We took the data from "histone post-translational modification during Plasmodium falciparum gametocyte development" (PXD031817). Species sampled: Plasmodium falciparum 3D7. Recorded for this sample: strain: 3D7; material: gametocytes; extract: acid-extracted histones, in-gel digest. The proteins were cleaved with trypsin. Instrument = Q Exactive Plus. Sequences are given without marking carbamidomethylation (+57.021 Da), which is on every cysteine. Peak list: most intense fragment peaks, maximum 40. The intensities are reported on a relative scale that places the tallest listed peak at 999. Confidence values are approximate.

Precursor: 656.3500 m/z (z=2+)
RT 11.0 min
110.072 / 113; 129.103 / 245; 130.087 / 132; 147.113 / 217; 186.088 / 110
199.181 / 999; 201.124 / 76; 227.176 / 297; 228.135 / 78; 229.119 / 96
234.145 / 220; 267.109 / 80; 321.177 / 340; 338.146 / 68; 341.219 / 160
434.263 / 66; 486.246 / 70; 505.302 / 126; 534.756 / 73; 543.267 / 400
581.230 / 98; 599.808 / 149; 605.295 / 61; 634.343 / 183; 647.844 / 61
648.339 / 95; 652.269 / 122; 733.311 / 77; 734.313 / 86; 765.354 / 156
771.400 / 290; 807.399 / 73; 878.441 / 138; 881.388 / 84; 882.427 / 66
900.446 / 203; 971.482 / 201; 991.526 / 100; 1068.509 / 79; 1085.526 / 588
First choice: LINAEHEAISSK
Reliability: 99%
Modifications: none; Elemental formula: C56H94N16O20; Theoretical neutral mass: 1310.6830 Da; Precursor mass error: +1.8 ppm; Bonds covered: 11 of 11; Source protein: Uncharacterized protein (PF3D7_1319800, Q8IEB8); Residues: 106-117; Taxon: Plasmodium falciparum; Stretches of unproven order: none
Peak identities:
ion	m/z
a_2	199.181
y_10	1085.526
y_10^2+	543.267
y_3	321.177
b_2	227.176
y_7	771.400
y_1-18	129.103
y_2	234.145
y_1	147.113
y_8	900.446
y_9	971.482
y_6	634.343
b_3	341.219
y_11^2+	599.808
b_8	878.441
y_1-17	130.087
y_5	505.302
immonium H	110.072
int(NA)	186.088
b_9	991.526
int(EH)	267.109
y_10-17	1068.509
int(IN)	228.135
int(IS)	201.124
y_10-17^2+	534.756
b_7	807.399
y_9^2+	486.246
int(AEH)	338.146
y_8-18	882.427
y_4	434.263
prec-17^2+	647.844